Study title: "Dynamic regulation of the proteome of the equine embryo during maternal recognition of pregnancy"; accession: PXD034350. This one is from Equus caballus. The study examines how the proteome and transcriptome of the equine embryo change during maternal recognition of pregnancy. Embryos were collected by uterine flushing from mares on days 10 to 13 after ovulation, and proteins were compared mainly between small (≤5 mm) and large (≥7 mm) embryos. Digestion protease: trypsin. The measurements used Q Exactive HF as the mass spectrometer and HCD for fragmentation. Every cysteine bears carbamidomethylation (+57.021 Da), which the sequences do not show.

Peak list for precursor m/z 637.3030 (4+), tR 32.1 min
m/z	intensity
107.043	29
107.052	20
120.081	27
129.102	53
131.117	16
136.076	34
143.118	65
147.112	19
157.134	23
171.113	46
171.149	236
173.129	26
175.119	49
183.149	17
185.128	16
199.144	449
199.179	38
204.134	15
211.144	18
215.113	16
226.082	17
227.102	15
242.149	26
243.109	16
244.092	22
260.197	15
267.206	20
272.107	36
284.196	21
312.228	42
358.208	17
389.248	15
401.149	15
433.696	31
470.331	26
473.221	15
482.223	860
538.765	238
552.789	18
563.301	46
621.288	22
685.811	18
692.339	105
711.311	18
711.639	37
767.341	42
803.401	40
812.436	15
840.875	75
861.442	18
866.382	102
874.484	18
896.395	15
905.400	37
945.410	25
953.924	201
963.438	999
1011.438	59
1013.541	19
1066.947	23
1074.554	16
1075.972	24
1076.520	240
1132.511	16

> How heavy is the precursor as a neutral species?
Computed: 2545.183 Da. Method: (m/z − 1.00728) × 4.

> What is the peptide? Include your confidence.
* VAILQDPEFYENRKEEYCSR - 99%

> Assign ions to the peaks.
Imm-F (120.081) | Imm-Y (136.076) | a2 (143.118) | b2 (171.113) | y1 (175.119) | b3 (284.196) | y9++ (621.288) | y10++ (685.811) | y11++ (767.341) | y12++ (840.875) | y13-H2O++ (896.395) | y13++ (905.400) | y14-NH3++ (945.410) | y14++ (953.924) | y15++ (1011.438) | b9 (1013.541) | y16-NH3++ (1066.947)

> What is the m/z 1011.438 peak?
m/z 1011.438 = y15++; the last 15 residues (DPEFYENRKEEYCSR), charge 2+.

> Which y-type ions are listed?
y1, y9, y10, y11, y12, y13, y14 and y15.